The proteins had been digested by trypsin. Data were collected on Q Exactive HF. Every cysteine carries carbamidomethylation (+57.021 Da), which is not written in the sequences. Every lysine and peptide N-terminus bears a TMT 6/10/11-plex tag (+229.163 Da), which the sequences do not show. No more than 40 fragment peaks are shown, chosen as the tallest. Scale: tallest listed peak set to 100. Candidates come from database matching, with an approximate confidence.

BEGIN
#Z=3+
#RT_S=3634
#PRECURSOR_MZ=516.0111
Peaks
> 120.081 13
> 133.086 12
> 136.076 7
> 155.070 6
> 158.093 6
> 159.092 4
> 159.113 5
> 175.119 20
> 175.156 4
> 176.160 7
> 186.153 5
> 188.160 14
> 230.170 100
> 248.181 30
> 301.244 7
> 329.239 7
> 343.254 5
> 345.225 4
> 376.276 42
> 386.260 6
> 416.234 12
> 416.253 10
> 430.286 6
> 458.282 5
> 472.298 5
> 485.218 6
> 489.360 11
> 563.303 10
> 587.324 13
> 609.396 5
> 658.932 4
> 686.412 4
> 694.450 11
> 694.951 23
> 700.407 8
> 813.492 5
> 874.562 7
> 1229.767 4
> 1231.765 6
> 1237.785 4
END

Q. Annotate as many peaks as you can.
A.
y1: 376.276
y6(2+): 609.396
b1: 329.239
b2: 458.282
b3: 587.324
b4: 700.407
b5: 813.492
a1: 301.244
a2: 430.286
tag ion: 230.170

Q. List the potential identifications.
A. VEEIIKK, almost certain

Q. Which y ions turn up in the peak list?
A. y1 and y6.

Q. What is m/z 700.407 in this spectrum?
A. m/z 700.407 is assigned as b4, that is, the first 4 residues (VEEI), charge 1+.

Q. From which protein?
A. Protein phosphatase 1A (Ppm1a, P49443), residues 316 to 322; number of other genes with the same peptide: 1.

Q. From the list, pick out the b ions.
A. b1, b2, b3, b4 and b5.